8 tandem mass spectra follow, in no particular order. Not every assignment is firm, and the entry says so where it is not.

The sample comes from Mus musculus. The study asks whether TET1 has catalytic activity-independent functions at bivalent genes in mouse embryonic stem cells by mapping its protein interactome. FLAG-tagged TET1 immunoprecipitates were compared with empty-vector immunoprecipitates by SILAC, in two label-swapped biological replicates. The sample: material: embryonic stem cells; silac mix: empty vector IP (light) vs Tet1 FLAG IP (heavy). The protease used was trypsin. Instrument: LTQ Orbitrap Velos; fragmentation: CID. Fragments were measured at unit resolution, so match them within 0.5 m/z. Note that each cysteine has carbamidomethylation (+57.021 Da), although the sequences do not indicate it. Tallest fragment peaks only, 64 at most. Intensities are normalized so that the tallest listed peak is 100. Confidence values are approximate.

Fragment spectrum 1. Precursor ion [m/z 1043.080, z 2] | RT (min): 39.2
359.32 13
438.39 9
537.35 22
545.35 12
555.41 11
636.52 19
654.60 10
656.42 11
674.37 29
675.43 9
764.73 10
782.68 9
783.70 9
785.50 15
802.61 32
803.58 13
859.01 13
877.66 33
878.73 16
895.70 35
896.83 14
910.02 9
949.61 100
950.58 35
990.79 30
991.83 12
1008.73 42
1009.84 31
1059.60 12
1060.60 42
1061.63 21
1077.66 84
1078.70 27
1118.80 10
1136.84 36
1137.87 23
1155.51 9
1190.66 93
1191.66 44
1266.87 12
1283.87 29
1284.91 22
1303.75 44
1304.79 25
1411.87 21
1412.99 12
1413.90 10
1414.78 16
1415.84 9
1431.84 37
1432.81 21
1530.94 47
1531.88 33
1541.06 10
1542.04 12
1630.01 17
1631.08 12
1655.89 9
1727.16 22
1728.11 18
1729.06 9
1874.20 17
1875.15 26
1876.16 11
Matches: {"TLAGLVVQLLQFQEDAFGK[Label:13C(6)15N(2)]": "99%"}
Explained intensity: 92%
Assigned peaks: 949.61 is y8; 1190.66 is y10; 1077.66 is y9; 1530.94 is y13; 1303.75 is y11; 1191.66 is y10+i; 1008.73 is b10; 1060.60 is y9-NH3; 1431.84 is y12; 1136.84 is b11; 950.58 is y8+i; 895.70 is b9; 877.66 is b9-H2O; 1531.88 is y13+i; 802.61 is y7; 1009.84 is b10+i; 990.79 is b10-H2O; 1283.87 is b12; 674.37 is y6; 1078.70 is y9+i; 1304.79 is y11+i; 1137.87 is b11+i; 1727.16 is b16; 1284.91 is b12+i; 1411.87 is b13; 1432.81 is y12+i; 1061.63 is y9-NH3+i; 636.52 is b7-H2O; 1728.11 is b16+i; 1874.20 is b17; 1630.01 is y14; 1414.78 is y12-NH3; 878.73 is b9-H2O+i; 785.50 is y7-NH3; 896.83 is b9+i; 803.58 is y7+i; 359.32 is y3; 1266.87 is b12-NH3; 545.35 is y5; 1542.04 is b14+i; 991.83 is b10-H2O+i; 1059.60 is y9-H2O; 1631.08 is y14+i; 1412.99 is b13+i; 555.41 is b6; 656.42 is y6-H2O; 1541.06 is b14; 654.60 is b7; 764.73 is b8-H2O; 1118.80 is b11-H2O; 1655.89 is b15; 782.68 is b8; 438.39 is b5-H2O; 1415.84 is y12-NH3+i; 675.43 is y6+i

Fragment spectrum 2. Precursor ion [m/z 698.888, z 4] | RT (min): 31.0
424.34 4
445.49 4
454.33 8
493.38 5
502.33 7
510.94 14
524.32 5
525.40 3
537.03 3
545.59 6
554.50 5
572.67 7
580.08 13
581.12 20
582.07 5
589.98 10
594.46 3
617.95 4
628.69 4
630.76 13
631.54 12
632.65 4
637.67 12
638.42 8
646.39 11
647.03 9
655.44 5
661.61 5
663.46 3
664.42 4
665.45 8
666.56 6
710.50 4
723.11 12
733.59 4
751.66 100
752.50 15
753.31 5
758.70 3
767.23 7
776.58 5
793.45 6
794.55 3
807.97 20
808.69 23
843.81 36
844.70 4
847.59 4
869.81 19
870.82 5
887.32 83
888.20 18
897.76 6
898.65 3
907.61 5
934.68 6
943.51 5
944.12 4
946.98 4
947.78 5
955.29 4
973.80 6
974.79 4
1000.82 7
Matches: {"LHGTAGGAQNLSALGALVNLSNAHLGSIK[Label:13C(6)15N(2)]": "99%"}
Explained intensity: 44%
Assigned peaks: 751.66 is y15^2; 887.32 is y18^2; 843.81 is y17^2; 510.94 is b11^2; 723.11 is y14^2; 646.39 is b14^2; 589.98 is b13^2; 665.45 is b8; 793.45 is b9; 847.59 is y8; 733.59 is y7; 794.55 is b9+i

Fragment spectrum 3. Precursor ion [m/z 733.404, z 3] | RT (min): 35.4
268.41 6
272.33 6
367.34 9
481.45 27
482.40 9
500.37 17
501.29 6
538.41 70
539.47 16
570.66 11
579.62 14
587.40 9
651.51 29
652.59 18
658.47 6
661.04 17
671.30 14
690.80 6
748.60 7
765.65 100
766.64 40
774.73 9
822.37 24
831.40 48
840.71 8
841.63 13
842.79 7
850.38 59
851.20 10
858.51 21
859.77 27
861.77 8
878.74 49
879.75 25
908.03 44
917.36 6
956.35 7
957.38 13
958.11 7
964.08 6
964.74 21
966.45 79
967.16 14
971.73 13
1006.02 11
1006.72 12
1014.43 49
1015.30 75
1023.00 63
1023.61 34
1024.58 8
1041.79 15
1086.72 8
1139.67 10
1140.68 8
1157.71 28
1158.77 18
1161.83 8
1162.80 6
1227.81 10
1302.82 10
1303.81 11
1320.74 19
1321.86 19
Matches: {"AVTLDPNFLDAYINLGNVLK[Label:13C(6)15N(2)]": "99%"}
Explained intensity: 73%
Assigned peaks: 765.65 is y7; 966.45 is b18^2; 538.41 is y5; 1023.00 is b19^2; 850.38 is y15^2; 878.74 is y8; 1014.43 is y18^2; 831.40 is b15^2; 766.64 is y7+i; 1023.61 is y9-H2O; 651.51 is y6; 1157.71 is b11; 481.45 is y4; 859.77 is b16^2; 879.75 is y8+i; 858.51 is b8; 1321.86 is b12+i; 1320.74 is b12; 1158.77 is b11+i; 500.37 is b5; 661.04 is b12^2; 539.47 is y5+i; 1041.79 is y9; 579.62 is b11^2; 671.30 is y12^2; 971.73 is b9; 1139.67 is b11-H2O; 1227.81 is y11; 367.34 is y3; 482.40 is y4+i; 774.73 is b14^2; 1024.58 is y9-H2O+i; 1086.72 is b10; 748.60 is y7-NH3; 964.08 is y17^2; 501.29 is b5+i; 272.33 is b3; 268.41 is y2

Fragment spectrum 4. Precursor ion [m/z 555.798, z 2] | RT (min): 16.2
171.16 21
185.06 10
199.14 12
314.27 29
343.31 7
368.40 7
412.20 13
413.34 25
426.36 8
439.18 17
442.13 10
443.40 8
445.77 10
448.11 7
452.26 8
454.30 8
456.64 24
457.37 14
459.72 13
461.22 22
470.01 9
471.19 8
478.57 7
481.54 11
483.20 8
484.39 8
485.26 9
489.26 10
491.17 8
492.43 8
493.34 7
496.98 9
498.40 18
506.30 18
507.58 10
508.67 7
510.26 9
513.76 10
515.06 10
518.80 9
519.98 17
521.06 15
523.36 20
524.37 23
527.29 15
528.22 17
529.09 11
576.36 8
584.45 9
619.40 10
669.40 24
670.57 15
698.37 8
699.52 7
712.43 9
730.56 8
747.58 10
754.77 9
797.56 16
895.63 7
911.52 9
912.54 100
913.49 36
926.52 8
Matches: {"VVDQQQVER[Label:13C(6)15N(4)]": "99%"}
Explained intensity: 41%
Assigned peaks: 912.54 is y7; 913.49 is y7+i; 314.27 is y2 or b3; 413.34 is y3; 669.40 is y5; 524.37 is y4-NH3; 171.16 is a2; 523.36 is y4-H2O; 506.30 is y8^2; 797.56 is y6 or b7; 199.14 is b2; 185.06 is y1; 926.52 is b8; 698.37 is b6; 895.63 is y7-NH3

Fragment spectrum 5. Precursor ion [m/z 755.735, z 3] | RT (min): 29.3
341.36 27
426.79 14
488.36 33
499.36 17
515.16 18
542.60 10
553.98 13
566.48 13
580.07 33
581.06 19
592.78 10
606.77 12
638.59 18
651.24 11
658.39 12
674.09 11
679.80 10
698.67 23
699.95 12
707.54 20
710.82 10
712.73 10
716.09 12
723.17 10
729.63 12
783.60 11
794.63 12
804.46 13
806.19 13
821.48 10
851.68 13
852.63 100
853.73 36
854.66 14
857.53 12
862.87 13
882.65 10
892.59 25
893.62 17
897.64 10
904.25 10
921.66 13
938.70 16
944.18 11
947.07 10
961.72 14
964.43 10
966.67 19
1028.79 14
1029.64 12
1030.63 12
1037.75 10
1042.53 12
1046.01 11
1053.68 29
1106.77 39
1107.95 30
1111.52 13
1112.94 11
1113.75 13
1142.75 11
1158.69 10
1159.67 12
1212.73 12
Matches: {"LDLSHEFSLVASNPAANSLGSK[Label:13C(6)15N(2)]": "60%"}
Assigned peaks: 852.63 is y9; 853.73 is y9+i; 1053.68 is y11; 707.54 is b13^2; 966.67 is y10; 499.36 is y5; 566.48 is b5; 1042.53 is b9; 1212.73 is b11; 712.73 is y15^2

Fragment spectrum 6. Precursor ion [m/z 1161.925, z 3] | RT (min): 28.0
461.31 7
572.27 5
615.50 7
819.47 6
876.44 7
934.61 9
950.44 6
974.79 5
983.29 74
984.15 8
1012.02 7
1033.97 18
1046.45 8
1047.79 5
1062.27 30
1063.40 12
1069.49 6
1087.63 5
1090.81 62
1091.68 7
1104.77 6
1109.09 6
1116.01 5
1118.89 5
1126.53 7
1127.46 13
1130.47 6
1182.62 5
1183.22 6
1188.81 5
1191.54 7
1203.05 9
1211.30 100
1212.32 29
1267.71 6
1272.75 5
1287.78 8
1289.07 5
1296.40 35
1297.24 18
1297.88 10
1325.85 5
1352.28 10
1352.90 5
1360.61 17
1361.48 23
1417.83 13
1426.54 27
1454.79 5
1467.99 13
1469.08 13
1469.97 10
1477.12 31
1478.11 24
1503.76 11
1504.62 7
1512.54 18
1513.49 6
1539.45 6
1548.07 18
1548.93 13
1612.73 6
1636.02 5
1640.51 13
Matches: unidentified

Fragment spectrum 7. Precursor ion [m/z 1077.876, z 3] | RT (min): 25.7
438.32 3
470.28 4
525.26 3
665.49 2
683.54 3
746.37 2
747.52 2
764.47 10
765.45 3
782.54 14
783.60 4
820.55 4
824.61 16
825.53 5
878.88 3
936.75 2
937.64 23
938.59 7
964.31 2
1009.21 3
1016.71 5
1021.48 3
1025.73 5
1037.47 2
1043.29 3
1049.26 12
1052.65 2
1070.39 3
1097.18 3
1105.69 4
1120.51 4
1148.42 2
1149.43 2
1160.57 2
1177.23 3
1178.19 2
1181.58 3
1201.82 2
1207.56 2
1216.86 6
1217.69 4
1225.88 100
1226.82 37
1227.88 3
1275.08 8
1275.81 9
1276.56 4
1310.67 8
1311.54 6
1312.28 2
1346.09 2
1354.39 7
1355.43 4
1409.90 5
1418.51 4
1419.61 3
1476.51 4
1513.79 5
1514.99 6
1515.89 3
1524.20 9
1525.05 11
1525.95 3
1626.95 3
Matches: {"SPPDQSAVPNTPPSTPVK[Label:13C(6)15N(2)]LEEDLPQEPTSR[Label:13C(6)15N(4)]": "99%"}
Explained intensity: 54%
Assigned peaks: 1225.88 is y22^2; 937.64 is y8; 824.61 is y7; 782.54 is b8; 1049.26 is y29^3; 764.47 is b8-H2O; 1524.20 is b29^2 or y28^2; 1354.39 is y25^2; 938.59 is y8+i; 825.53 is y7+i; 470.28 is y4; 1120.51 is y20^2; 1418.51 is y26^2; 783.60 is b8+i; 1181.58 is y10; 525.26 is b5; 1177.23 is y21^2; 683.54 is b7; 1052.65 is y9

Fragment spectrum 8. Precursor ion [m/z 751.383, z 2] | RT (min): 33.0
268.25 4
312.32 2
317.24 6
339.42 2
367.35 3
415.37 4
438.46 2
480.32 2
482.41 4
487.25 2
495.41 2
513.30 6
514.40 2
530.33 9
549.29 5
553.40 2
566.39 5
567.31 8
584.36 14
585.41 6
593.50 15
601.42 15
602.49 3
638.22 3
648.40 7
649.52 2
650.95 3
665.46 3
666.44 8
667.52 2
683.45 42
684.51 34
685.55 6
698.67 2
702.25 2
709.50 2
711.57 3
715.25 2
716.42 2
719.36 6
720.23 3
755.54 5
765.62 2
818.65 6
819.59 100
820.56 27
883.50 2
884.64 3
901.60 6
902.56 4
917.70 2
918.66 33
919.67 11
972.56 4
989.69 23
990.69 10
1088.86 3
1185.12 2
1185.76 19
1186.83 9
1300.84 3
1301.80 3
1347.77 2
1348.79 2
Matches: {"SNDPVAVAFADM[Oxidation]LK[Label:13C(6)15N(2)]": "99%"}
Explained intensity: 75%
Assigned peaks: 819.59 is y7; 683.45 is b7; 918.66 is y8; 820.56 is y7+i; 989.69 is y9; 1185.76 is y11; 593.50 is y11^2; 601.42 is y5; 584.36 is b6; 919.67 is y8+i; 990.69 is y9+i; 530.33 is y4; 1186.83 is y11+i; 567.31 is b6-NH3; 666.44 is b7-NH3; 513.30 is b5; 317.24 is b3; 585.41 is b6+i; 566.39 is b6-H2O; 415.37 is y3; 268.25 is y2; 1300.84 is y12; 602.49 is y5+i; 1301.80 is y12+i; 884.64 is b9-NH3; 665.46 is b7-H2O; 650.95 is y12^2; 1348.79 is b13+i; 1347.77 is b13; 667.52 is b7-NH3+i; 514.40 is b5+i; 883.50 is b9-H2O